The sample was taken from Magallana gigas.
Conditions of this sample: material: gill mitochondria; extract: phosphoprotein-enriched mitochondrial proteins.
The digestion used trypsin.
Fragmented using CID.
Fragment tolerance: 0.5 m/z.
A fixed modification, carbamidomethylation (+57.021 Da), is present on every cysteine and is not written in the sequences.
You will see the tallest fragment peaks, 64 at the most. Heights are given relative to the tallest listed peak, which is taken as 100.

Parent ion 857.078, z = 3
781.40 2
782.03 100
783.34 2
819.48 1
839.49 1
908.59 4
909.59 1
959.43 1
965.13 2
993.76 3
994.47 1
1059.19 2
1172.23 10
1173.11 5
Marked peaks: y15++ (908.59) | y17++ (993.76) | y18++ (1059.19) | y20++ (1172.23) | y20+++ (782.03)
Peptide call: LLPEMGLSQDEIELHGCAIQCR
Probability: 60%